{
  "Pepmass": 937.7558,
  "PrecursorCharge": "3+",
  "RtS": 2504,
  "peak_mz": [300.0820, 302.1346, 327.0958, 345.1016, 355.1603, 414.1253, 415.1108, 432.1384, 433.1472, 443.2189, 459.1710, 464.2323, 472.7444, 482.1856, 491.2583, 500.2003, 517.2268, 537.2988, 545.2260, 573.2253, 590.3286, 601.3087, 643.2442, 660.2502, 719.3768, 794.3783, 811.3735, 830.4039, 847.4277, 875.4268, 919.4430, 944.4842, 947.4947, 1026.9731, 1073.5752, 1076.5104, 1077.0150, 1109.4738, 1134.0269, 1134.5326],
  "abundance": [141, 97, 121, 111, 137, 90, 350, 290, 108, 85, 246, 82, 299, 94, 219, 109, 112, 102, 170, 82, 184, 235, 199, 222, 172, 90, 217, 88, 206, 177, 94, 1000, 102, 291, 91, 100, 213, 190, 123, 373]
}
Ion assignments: y4 at 491.2583; y5 +V at 590.3286; y6 +E at 719.3768; y7 +Q at 847.4277; y8 +P at 944.4842; y8^2 at 472.7444; y10^2 +EK at 601.3087; y14^2 at 811.3735; y15^2 +K at 875.4268; y18^2 +SES at 1026.9731; y19^2 +V at 1076.5104; y20^2 +D at 1134.0269; b4 at 432.1384; b5 +L at 545.2260; b6 +D at 660.2502; y7-NH3 at 830.4039; y8-NH3^2 at 464.2323; b3-NH3 at 300.0820; b4-H2O at 414.1253; b4-NH3 at 415.1108; a5 at 517.2268; int(DVS) at 302.1346; int(PQE) at 355.1603; int(DLDV) at 443.2189; int(DDLD) at 459.1710; y19^2 iso1 at 1077.0150
Match: SNDDLDVSESKGCMEEKPQEVQTSR
Assignment confidence: confident
Runners-up: -
Monoisotopic mass: 2810.2335 Da | Precursor error: +4.3 ppm | Explained intensity: 75% | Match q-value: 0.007 | Protein: NAD-dependent protein deacetylase sirtuin-1 (SIRT1, Q96EB6) | Protein positions: 562-586 | Species: Homo sapiens | Neutral mass: 2810.246 Da | Residues the ladder does not order: S1-D4, S8-S10, G12-E15, E16-K17, Q22-R25

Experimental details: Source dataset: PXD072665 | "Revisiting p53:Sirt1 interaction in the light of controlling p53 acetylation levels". Material from Homo sapiens was analysed. Protease for the digest: trypsin.